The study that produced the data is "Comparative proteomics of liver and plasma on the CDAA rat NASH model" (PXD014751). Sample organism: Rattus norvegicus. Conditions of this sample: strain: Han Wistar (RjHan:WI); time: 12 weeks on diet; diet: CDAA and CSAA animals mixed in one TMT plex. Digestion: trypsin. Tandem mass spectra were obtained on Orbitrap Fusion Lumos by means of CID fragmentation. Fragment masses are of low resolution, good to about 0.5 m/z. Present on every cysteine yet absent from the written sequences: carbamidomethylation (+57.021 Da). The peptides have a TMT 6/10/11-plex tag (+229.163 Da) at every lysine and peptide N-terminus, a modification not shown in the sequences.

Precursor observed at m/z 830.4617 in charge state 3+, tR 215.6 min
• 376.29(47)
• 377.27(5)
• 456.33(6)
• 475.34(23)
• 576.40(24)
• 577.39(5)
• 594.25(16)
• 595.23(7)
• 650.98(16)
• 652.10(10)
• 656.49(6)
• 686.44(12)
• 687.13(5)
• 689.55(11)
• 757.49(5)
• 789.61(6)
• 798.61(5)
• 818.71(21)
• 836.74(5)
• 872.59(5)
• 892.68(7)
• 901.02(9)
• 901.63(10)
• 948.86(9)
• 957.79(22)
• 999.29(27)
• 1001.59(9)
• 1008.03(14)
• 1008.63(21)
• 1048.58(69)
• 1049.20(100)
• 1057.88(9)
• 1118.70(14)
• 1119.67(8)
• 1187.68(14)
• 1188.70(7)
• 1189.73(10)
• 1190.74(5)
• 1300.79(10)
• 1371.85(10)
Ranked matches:
#1 LISLTDEN[Deamidated]ALAGNEELTVK	probable
Modified residues: deamidation on N8 | Chemical formula: C103[13C]8H187N23[15N]2O38 | Precursor error: -1.8 ppm | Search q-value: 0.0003 | Source protein: Endoplasmin (Hsp90b1, Q66HD0) | Species: Rattus norvegicus
Ion assignments: 376.29: y1+; 475.34: y2+; 576.40: y3+; 689.55: y4+; 818.71: y5+; 1118.70: y8+; 1189.73: y9+; 456.33: b2+; 656.49: b4+; 757.49: b5+; 872.59: b6+; 1001.59: b7+; 1187.68: b9+; 594.25: b9++; 1300.79: b10+; 650.98: b10++; 1371.85: b11+; 686.44: b11++; 836.74: b14++; 901.02: b15++; 957.79: b16++; 1008.03: b17++; 1057.88: b18++; 999.29: b17-H2O++; 1048.58: b18-H2O++; 377.27: y1+ iso1; 577.39: y3+ iso1; 1119.67: y8+ iso1; 1188.70: b9+ iso1; 1190.74: y9+ iso1